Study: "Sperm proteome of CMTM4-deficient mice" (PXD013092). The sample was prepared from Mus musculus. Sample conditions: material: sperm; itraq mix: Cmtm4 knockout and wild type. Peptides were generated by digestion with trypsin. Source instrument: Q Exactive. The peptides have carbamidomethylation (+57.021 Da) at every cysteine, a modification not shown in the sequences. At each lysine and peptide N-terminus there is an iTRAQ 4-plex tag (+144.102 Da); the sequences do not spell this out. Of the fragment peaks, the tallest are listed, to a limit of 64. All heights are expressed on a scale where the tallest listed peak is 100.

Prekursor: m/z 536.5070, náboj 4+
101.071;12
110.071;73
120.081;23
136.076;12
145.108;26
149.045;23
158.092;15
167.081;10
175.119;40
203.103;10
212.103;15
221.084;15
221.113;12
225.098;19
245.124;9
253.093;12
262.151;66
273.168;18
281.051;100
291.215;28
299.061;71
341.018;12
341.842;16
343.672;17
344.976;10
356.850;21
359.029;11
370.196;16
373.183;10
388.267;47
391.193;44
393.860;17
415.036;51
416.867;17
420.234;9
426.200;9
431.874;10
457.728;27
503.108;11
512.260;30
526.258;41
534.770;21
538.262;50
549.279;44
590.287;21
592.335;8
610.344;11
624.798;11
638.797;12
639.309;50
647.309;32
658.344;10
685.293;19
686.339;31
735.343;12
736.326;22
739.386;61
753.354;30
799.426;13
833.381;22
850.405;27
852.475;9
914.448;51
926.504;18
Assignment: QFEHLN(+0.98)HQNPNTFESR 99%
Formula: C90[13C]3H135N28[15N]O30
Monoisotopic mass: 2142.0001 Da
Backbone bonds with an ion: 15 of 15
From protein: Nucleobindin-2 (Nucb2, P81117)
Organism: Mus musculus
Measured neutral mass: 2141.999 Da
Residues whose order the peaks leave open: none
Fragment ions:
- immonium H, 110.071
- y2+, 262.151
- b6+, 914.448
- y5+, 639.309
- y4+, 538.262
- y3+, 391.193
- b3+, 549.279
- b7++, 526.258
- y1+, 175.119
- b9++, 647.309
- b4+, 686.339
- y6+, 753.354
- b6++, 457.728
- y7+, 850.405
- tag ion, 145.108
- immonium F, 120.081
- y6-NH3+, 736.326
- y7-NH3+, 833.381
- b8++, 590.287
- internal N(+0.98)H-CO, 225.098
- b1+, 273.168
- b4++, 343.672
- b8+++, 393.860
- internal NP, 212.103
- y1-NH3+, 158.092
- b5+, 799.426
- immonium Q, 101.071
- internal N(+0.98)H, 253.093
- b9-NH3++, 638.797
- y6-H2O+, 735.343
- a4+, 658.344
- y3-H2O+, 373.183
- b9+++, 431.874
- b2+, 420.234
- y2-NH3+, 245.124